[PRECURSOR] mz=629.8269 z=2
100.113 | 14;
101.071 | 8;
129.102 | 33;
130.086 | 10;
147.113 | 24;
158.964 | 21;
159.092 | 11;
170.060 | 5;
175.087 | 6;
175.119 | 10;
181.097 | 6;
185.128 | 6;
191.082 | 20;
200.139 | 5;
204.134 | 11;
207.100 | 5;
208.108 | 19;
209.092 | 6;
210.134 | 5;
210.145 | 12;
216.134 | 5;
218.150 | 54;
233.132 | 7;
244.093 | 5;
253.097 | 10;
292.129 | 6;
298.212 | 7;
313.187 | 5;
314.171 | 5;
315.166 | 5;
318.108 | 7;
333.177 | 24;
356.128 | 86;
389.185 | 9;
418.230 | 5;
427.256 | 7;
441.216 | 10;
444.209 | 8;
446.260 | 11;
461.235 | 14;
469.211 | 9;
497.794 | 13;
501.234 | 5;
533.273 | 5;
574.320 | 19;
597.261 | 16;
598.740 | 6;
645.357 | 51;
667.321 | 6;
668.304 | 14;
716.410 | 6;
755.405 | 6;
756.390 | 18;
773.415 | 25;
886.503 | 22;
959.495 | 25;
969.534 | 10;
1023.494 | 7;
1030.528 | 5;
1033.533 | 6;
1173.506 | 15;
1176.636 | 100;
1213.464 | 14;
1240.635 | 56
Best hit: QPM(ox)LQALQDAK, probability 99%
Formula: C53H91N15O18S; Monoisotopic mass: 1257.6387 Da; Mass error: +0.4 ppm; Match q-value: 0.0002; Protein match: Chaperone protein DnaK (dnaK, A0A060HMF2); Position in protein: 295-305; Taxon: Nitrososphaera viennensis; Measured neutral mass: 1257.639 Da; Order not shown by the fragments: Q1-P2
Peak labels:
ion	m/z
b3-17	356.128
y2	218.150
y6	645.357
y1-18	129.102
y7	773.415
y3	333.177
y1	147.113
y8	886.503
b2-18	208.108
y5	574.320
y7-17	756.390
y4	461.235
b6-17	668.304
y9-64	969.534
y1-17	130.086
b4-17	469.211
int(M(ox)LQ)	389.185
a1	101.071
y4-17	444.209
b9-18	1023.494
b2-17	209.092
int(AL)	185.128
y9	1033.533
b6-18	667.321
y7-18	755.405
y3-18	315.166
int(QD)	244.093
int(LQA)	313.187
y2-18	200.139

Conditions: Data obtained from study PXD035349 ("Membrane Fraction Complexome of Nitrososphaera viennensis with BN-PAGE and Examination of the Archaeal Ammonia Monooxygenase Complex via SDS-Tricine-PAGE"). The material is from Nitrososphaera viennensis EN76. Recorded for this sample: strain: EN76; material: membrane fraction; medium: freshwater medium with ammonium chloride and pyruvate; setting: continuous bioreactor culture; extract: n-dodecyl-beta-D-maltoside solubilised membrane proteins, gel bands. The protease used was trypsin. Instrument = Q Exactive HF. The software merged each recognised isotope cluster into one peak at charge 1.